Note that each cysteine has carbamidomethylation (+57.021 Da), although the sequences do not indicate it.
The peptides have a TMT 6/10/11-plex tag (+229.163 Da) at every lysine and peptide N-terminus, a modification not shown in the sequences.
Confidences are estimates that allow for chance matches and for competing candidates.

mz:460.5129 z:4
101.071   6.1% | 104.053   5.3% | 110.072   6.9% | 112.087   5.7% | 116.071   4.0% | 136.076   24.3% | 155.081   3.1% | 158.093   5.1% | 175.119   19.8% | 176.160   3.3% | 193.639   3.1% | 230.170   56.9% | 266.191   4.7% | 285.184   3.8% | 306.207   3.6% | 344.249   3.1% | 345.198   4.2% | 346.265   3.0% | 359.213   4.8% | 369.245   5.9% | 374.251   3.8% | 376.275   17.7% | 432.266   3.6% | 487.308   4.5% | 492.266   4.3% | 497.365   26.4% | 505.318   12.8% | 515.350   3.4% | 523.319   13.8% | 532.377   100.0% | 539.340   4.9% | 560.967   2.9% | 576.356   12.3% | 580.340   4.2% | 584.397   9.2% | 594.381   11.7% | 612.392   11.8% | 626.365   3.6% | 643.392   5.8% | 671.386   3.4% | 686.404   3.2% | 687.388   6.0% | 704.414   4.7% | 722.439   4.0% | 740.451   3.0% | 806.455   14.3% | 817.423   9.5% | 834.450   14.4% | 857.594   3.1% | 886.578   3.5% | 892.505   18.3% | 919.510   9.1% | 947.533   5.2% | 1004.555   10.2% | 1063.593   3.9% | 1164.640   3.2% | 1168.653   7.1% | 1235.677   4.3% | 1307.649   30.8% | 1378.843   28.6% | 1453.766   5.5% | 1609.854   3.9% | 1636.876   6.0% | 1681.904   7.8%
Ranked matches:
1. RPGMYIGSTDKR | 99%
Modified residues: only the fixed ones
Formula: C74[13C]8H137N21[15N]2O22S
Calculated monoisotopic mass: 1838.0238 Da
Mass error: -0.7 ppm
Backbone bonds with an ion: 7 of 11
Order taken from the database: P2-M4, S8-D10
Peaks accounted for: 532.377 [y2]; 230.170 [tag ion]; 136.076 [Y immonium]; 175.119 [y1]; 892.505 [y6]; 834.450 [b5]; 806.455 [a5]; 523.319 [b3-NH3]; 1004.555 [b7]; 817.423 [b5-NH3]; 1168.653 [y8]; 643.392 [a4]; 112.087 [R-NH3 immonium]; 1453.766 [y11]; 104.053 [M immonium]; 947.533 [b6]; 158.093 [y1-NH3]; 671.386 [b4]; 515.350 [y2-NH3]; 155.081 [int PG]; 193.639 [b1^2]

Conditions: Sample organism: Staphylococcus aureus. Recorded for this sample: tmt mix: ticagrelor doses and temperatures (2D thermal proteome profiling). Digestion was done with trypsin. The data come from Q Exactive.